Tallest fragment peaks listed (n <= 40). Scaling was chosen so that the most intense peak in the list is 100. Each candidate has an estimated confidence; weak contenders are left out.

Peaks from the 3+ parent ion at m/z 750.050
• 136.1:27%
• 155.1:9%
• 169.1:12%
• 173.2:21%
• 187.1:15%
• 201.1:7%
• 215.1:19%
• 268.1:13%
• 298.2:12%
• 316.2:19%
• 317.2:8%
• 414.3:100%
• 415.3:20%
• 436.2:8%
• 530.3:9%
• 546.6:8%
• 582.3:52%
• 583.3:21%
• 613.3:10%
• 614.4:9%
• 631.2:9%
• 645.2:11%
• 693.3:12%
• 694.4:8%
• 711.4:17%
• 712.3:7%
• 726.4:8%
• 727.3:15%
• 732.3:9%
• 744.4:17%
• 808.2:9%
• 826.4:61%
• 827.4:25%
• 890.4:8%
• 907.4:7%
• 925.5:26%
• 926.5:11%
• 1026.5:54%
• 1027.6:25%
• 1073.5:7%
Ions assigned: {"136.1": "immonium Y", "187.1": "a2", "215.1": "b2", "298.2": "b3-H2O", "316.2": "b3", "317.2": "y3", "414.3": "y4", "415.3": "y4 isotope", "582.3": "y6", "583.3": "y6 isotope", "613.3": "b6-H2O", "631.2": "b6", "693.3": "y7-H2O", "711.4": "y7", "712.3": "y7 isotope", "726.4": "b7-H2O", "727.3": "b7-NH3", "744.4": "b7", "826.4": "y8", "827.4": "y8 isotope", "890.4": "b8-NH3", "907.4": "b8", "925.5": "y9", "926.5": "y9 isotope", "1026.5": "y10", "1027.6": "y10 isotope"}
Matches:
1. VDTNSNLYTTITVDEPAPGLK, secure
PTMs: none | Chemical formula: C98H158N24O36 | Intensity explained: 81% | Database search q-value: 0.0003 | Source protein: Voltage-dependent anion-selective channel protein (LOC101250327, A0A3Q7EA80) | Position in protein: 71-91 | Order not shown by the fragments: V1-D2, N4-N6, T9-I11, P16-A17, G19-K21

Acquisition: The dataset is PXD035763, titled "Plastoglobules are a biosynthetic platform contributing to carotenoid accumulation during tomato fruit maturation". Species: Solanum lycopersicum. enzyme=trypsin. Instrument | Orbitrap Exploris 480. Fragments were measured at unit resolution, so match them within 0.5 m/z.